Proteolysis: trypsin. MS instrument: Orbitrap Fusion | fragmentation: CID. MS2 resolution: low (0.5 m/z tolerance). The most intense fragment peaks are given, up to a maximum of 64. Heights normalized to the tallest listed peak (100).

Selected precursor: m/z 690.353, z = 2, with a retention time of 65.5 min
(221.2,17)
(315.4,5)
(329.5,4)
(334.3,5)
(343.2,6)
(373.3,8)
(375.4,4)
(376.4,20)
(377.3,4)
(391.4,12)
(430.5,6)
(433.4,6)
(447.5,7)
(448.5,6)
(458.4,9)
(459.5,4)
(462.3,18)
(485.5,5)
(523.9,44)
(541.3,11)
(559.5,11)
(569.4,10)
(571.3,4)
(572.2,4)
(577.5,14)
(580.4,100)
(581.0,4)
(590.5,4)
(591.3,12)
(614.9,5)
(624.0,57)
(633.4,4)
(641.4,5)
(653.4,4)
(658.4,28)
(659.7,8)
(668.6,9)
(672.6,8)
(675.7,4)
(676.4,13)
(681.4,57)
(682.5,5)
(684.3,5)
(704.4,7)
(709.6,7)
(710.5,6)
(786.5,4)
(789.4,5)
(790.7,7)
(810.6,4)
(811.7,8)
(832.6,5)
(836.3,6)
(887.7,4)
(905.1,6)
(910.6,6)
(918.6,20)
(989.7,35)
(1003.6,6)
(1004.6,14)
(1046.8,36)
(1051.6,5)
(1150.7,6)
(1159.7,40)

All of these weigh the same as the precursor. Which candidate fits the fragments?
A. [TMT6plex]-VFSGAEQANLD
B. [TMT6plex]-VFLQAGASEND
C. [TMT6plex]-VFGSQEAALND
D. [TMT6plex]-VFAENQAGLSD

D.

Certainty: 99%
Assignments: p-H2O²⁺ (681.4); b(9) (1159.7); b(8) (1046.8); b(7) (989.7); b(4)-H2O (658.4); b(6) (918.6); y(5) (462.3); y(2) (221.2); b(4) (676.4); y(4) (391.4); b(2)-H2O (458.4); y(4)-H2O (373.3); b(5) (790.7); y(7) (704.4); y(10) (1051.6); y(3) (334.3); y(6) (590.5); b(1) (329.5)